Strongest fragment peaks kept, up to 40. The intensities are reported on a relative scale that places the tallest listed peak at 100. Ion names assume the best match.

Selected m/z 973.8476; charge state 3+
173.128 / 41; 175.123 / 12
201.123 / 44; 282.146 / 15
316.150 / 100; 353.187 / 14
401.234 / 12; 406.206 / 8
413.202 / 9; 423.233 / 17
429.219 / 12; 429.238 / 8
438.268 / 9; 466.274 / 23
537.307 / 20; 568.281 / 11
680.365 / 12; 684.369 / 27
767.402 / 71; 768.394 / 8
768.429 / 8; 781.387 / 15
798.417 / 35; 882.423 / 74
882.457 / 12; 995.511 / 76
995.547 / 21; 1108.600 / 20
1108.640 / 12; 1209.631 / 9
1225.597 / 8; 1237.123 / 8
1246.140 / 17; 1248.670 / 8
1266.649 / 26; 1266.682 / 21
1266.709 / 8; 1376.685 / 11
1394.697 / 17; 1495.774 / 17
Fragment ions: [(173.128, "a2"), (201.123, "b2"), (282.146, "int. PPS"), (316.150, "b3"), (406.206, "y3-17"), (423.233, "y3"), (429.238, "b4"), (680.365, "y6"), (767.402, "y7"), (882.423, "y8"), (995.511, "y9"), (1108.600, "y10"), (1209.631, "y11"), (1237.123, "y25-18^2"), (1246.140, "y25^2"), (1248.670, "y12-18"), (1266.682, "y12"), (1495.774, "y15")]
Plausible peptides:
* TVDIPPSALAFNPTTGAGTIIDSGTVFTR 90%
Modifications: none | Formula: C130H207N33O43 | Mass error: +6.3 ppm | Backbone bonds with an ion: 12 of 28 | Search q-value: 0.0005 | Order taken from the database: T1-V2, P5-T14, T15-A17, G24-V26, F27-R29

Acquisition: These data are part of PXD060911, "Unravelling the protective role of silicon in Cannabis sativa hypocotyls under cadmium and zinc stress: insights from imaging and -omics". Sample source (organism): Cannabis sativa. Experimental condition: material: hypocotyl; treatment: cadmium + silicon. Proteins were subjected to digestion with trypsin. The mass spectrometer used was TripleTOF 6600, with CID as the fragmentation method.